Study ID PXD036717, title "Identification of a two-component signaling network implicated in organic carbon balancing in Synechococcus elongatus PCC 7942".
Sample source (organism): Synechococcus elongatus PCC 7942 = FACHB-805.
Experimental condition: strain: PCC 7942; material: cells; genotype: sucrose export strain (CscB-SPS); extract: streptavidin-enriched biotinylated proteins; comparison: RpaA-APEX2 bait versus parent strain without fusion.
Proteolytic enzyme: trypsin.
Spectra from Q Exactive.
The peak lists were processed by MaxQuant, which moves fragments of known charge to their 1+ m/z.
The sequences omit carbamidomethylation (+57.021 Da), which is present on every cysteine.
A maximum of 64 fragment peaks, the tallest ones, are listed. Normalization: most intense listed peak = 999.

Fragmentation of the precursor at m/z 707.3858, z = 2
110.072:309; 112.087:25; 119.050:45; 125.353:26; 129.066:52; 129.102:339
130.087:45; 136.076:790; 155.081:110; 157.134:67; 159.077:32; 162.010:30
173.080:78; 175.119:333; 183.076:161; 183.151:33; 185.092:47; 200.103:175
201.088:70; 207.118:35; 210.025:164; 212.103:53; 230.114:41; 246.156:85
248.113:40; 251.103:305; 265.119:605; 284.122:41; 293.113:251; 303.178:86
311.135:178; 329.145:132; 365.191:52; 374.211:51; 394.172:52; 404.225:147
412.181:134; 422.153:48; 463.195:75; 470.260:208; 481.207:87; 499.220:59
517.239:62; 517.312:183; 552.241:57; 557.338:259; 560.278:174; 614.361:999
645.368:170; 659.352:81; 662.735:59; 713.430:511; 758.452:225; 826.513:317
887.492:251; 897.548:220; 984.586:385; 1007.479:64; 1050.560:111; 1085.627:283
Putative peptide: EAQTSALVGPSVVR
Match confidence: 99%
Calculated monoisotopic mass: 1412.7623 Da
Error: -3.7 ppm
Cleavages seen: 9 of 13
Measured neutral mass: 1412.757 Da
Peaks accounted for: R-17 immonium at 112.087 | y1 at 175.119 | b2-18 at 183.076 | b2 at 201.088 | b3-18 at 311.135 | b3 at 329.145 | b4-18 at 412.181 | y5 at 557.338 | y6 at 614.361 | y7 at 713.430 | y8 at 826.513 | y9 at 897.548 | y10 at 984.586 | y11 at 1085.627